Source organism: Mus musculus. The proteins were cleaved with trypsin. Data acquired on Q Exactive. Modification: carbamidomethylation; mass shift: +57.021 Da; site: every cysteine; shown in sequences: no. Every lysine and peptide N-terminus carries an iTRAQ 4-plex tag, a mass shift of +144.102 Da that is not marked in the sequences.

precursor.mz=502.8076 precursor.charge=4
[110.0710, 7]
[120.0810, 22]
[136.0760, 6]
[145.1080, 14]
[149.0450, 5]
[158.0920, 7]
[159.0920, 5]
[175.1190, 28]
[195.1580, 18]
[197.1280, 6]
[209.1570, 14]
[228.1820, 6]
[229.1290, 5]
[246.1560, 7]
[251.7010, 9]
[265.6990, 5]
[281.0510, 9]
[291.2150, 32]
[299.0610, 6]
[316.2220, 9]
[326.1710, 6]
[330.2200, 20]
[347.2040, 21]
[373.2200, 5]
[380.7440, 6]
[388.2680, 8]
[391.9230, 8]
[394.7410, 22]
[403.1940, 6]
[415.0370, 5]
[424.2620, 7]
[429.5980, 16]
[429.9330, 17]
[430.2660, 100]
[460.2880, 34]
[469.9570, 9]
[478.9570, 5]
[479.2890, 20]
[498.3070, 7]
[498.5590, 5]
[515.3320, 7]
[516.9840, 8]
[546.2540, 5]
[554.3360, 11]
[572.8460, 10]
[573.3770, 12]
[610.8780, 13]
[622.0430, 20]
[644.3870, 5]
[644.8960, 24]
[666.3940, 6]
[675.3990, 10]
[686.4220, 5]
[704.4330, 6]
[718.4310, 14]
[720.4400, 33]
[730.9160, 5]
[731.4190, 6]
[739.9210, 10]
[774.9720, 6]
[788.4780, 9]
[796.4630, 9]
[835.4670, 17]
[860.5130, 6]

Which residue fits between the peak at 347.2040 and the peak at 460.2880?
It works out to 113.0840, which fits leucine or isoleucine (L/I) (residue mass 113.0841).

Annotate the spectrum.
immonium F: 120.0810
tag ion: 145.1080
y1-NH3: 158.0920
y1: 175.1190
b1++: 209.1570
y2-NH3: 229.1290
y2: 246.1560
b2++: 265.6990
b3++: 330.2200
y3: 347.2040
b6+++: 391.9230
b4++: 394.7410
b7+++: 430.2660
y4: 460.2880
b8+++: 479.2890
precursor-H2O++++: 498.3070
precursor-H2O++++ isotope: 498.5590
internal-EIK: 515.3320
b9+++: 516.9840
y8++: 554.3360
y5: 573.3770
y9++: 610.8780
b7++: 644.8960
y10-H2O++: 666.3940
y10++: 675.3990
b8++: 718.4310
y6: 720.4400
y11-H2O++: 730.9160
y11-H2O++ isotope: 731.4190
y11++: 739.9210
b9++: 774.9720
b4: 788.4780
y12++: 796.4630
y7: 835.4670

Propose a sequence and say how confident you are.
KIEEIKDFLLTAR
Confidence in the match: 99%

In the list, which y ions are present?
y1, y2, y3, y4, y5, y6, y7, y8, y9, y10, y11 and y12.

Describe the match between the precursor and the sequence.
The computed m/z is 502.8096; the error is therefore -4.0 ppm.

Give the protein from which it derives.
Large ribosomal subunit protein eL38 (Rpl38, Q9JJI8), residues 4 to 16.